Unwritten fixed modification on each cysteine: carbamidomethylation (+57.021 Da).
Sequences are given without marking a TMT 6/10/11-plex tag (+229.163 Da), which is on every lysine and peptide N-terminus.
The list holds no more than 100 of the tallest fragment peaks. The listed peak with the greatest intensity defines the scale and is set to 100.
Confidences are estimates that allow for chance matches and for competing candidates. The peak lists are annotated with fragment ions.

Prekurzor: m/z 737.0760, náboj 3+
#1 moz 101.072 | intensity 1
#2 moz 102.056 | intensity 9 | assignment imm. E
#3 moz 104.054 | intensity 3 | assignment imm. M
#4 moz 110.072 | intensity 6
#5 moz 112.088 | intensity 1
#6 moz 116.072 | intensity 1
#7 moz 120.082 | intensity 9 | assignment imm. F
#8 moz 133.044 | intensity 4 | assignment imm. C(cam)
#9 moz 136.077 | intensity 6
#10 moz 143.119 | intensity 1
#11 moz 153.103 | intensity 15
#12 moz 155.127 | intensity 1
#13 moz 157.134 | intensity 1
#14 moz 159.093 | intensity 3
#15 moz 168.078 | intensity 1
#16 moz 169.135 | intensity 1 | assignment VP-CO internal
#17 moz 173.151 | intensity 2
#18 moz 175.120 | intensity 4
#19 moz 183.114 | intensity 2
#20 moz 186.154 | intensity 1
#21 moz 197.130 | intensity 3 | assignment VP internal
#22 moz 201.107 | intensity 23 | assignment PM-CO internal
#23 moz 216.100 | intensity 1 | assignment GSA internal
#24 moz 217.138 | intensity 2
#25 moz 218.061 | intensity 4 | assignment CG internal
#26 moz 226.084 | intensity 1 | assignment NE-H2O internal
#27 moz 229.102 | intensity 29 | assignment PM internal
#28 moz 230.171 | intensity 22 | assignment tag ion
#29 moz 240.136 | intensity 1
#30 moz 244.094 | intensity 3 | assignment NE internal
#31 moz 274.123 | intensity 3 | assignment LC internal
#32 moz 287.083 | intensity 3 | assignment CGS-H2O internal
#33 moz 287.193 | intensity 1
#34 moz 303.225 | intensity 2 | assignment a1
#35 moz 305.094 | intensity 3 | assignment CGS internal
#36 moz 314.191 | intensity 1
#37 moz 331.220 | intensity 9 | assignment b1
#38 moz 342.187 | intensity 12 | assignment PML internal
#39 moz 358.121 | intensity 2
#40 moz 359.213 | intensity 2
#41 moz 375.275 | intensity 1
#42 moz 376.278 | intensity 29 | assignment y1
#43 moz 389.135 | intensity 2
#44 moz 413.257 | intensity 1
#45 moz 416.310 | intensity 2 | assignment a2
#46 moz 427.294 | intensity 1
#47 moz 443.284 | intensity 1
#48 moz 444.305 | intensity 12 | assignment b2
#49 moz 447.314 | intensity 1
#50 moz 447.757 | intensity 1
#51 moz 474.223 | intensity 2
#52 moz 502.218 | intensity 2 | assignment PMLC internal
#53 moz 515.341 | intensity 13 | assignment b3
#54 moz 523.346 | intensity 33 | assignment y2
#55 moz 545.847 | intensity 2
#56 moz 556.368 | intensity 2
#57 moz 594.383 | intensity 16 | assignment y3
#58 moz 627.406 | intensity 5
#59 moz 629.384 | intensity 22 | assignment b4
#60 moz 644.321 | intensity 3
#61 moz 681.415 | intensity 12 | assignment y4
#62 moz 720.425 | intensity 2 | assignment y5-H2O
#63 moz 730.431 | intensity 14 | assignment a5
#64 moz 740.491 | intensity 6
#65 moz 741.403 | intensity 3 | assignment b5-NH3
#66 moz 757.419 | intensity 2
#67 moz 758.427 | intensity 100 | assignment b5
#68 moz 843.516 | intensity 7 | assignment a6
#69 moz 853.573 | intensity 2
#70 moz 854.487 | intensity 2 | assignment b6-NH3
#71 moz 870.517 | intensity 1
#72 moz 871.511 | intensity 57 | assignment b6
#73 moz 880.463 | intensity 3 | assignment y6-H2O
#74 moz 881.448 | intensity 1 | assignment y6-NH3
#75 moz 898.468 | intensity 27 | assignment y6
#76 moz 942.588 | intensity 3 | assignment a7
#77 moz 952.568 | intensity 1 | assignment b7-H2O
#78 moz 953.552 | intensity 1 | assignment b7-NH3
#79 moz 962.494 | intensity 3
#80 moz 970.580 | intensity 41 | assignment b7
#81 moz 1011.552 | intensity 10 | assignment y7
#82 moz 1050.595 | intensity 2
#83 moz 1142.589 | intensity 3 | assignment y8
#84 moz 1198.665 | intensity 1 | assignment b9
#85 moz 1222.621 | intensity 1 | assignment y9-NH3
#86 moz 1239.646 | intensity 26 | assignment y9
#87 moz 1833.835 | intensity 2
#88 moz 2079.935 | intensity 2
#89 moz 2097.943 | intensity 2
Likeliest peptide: TIANEIVPMLCGSAFK
Conf.: very strong
Could also be: nothing close
Calculated mass: 2208.2052 Da; Precursor error: +0.4 ppm; Matched intensity: 85%; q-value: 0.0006; Source protein: Elongation factor G (fusA, A0A1K0ISR6)

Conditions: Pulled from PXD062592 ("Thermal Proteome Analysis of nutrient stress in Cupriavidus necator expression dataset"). The material is from Cupriavidus necator H16. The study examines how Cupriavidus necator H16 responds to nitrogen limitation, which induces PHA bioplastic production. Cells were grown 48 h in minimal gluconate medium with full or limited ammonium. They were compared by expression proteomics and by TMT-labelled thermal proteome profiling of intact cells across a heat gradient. Digest: trypsin. MS instrument: Q Exactive. Fragment m/z values are singly charged equivalents where a charge could be assigned, and as recorded otherwise.